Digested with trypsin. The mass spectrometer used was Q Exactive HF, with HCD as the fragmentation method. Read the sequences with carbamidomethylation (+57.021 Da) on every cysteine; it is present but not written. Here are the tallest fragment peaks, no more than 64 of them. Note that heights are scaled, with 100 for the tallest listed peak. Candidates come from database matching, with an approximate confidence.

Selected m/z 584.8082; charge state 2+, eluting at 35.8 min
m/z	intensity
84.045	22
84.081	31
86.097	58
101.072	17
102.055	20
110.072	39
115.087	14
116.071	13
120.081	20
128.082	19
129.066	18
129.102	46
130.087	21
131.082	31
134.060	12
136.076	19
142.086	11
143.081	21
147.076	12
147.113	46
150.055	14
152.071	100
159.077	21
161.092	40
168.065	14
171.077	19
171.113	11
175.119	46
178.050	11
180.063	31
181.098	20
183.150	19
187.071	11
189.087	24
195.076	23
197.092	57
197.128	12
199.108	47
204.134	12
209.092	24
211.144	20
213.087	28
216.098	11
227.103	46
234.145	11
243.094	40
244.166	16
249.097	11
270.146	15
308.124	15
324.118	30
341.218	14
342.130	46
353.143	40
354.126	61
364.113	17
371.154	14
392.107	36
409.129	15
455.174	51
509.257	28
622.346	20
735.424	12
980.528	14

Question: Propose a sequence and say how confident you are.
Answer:
  TSSGTLISTSSK, firm

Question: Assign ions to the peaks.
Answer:
84.081	K-NH3 immonium
86.097	L/I immonium
129.102	y1-H2O
130.087	y1-NH3
147.113	y1
161.092	a2
171.077	b2-H2O
189.087	b2
234.145	y2
509.257	y5
622.346	y6
735.424	y7
980.528	y10

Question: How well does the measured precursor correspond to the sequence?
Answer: Theoretical m/z 584.8064; mass error +3.0 ppm.

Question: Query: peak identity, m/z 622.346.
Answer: m/z 622.346 corresponds to y6, i.e. the last 6 residues (ISTSSK), charge 1+.

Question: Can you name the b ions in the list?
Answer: b2.

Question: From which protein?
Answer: Ankyrin repeat and KH domain-containing protein mask-1 (mask-1, Q21920, Caenorhabditis elegans), residues 1180 to 1191.